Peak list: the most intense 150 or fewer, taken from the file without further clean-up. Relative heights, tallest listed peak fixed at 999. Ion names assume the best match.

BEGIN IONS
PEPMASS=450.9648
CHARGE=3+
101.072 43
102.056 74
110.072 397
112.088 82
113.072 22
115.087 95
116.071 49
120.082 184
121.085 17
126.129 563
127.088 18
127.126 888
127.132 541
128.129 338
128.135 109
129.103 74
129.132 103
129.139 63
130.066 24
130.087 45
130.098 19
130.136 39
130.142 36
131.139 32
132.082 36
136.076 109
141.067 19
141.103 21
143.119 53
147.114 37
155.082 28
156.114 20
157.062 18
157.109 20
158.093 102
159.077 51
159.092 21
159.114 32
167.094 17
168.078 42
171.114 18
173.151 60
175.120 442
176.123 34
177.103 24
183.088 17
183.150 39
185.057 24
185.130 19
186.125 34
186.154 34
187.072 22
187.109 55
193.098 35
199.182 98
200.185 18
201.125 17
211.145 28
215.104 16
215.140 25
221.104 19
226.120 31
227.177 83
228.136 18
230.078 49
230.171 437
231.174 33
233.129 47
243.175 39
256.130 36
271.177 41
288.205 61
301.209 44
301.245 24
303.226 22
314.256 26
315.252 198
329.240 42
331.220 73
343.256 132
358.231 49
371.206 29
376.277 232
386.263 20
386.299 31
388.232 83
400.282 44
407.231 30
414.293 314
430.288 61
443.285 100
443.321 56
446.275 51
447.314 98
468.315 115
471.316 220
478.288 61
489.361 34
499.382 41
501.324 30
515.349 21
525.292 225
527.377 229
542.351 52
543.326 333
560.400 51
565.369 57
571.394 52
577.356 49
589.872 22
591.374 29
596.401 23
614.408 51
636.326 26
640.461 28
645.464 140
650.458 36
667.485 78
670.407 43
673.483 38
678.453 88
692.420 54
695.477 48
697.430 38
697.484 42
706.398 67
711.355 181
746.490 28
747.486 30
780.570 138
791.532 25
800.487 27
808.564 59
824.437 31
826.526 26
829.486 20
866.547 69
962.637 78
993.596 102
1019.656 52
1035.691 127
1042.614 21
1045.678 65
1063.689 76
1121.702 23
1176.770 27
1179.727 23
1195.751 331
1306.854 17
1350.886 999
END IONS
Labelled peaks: 1350.886 = prec, 127.126 = reporter ion, 126.129 = reporter ion, 127.132 = reporter ion, 175.120 = y1, 230.171 = tag ion, 128.129 = reporter ion, 543.326 = y5, 780.570 = a5, 1035.691 = a8, 468.315 = b2-NH3, 128.135 = reporter ion, 129.132 = reporter ion, 158.093 = y1-NH3, 678.453 = b4-NH3, 112.088 = immonium R-NH3, 962.637 = b7, 667.485 = a4, 1063.689 = b8, 866.547 = y8, 1045.678 = b8-H2O, 129.139 = reporter ion, 288.205 = y2, 808.564 = b5, 565.369 = b3-NH3, 446.275 = y4, 695.477 = b4, 329.240 = b1, 271.177 = y2-NH3, 243.175 = b2^2, 130.136 = reporter ion, 130.142 = reporter ion, 186.125 = y3-H2O^2, 176.123 = y1 isotope, 231.174 = tag ion isotope, 131.139 = reporter ion, 1176.770 = b9, 791.532 = b5-NH3, 301.245 = a1, 157.109 = y1-H2O
Proposed sequence: [TMT6plex]-VRPLLPGTLR
Confidence: 99%
Also possible: none in contention
Mods: a TMT 6/10/11-plex tag on the N-terminus; Precursor mass error: +1.2 ppm; Bonds covered: 8 of 9; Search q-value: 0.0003; Taxon: Cupriavidus necator; Residues whose order the peaks leave open: P3-L4

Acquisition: Organism of origin: Cupriavidus necator H16. The sample: strain: H16; material: cells. enzyme=trypsin. Acquisition was done on Q Exactive. The software merged each recognised isotope cluster into one peak at charge 1.